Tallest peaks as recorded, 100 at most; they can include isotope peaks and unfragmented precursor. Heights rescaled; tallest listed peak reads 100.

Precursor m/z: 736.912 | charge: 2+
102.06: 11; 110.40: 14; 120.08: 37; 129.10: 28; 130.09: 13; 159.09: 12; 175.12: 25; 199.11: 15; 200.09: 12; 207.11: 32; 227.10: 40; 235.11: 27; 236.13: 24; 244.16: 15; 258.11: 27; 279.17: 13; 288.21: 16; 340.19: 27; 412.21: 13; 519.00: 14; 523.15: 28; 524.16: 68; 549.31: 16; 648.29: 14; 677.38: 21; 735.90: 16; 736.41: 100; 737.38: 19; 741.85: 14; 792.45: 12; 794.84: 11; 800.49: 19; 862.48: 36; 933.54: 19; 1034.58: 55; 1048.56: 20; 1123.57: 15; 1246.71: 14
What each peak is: y1 175.12; y2 288.21; y8 862.48; y9 933.54; y10 1034.58; y12 1246.71; b2 227.10; b3 340.19; a2 199.11; immonium E 102.06; immonium F 120.08
What it could be:
  PELVTAFAIAGDLR - good
Theoretical neutral mass: 1471.8035 Da
Bonds covered: 7 of 13
Protein match: Aconitate hydratase, mitochondrial (ACO1, P19414)
Position in protein: 490-503
Taxon: Saccharomyces cerevisiae
Peptide ends: one end was not made by the enzyme
Stretches of unproven order: P1-E2, F7-D12

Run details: The sample is from Saccharomyces cerevisiae. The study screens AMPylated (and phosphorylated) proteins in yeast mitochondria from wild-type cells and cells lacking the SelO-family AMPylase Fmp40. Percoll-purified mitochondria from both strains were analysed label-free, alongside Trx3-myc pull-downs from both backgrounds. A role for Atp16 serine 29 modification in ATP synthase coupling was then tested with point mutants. Sample conditions: material: mitochondria; genotype: wild type; method: Orbitrap Exploris 480, DDA positive mode. The digestion used trypsin. Fragmentation was carried out by HCD.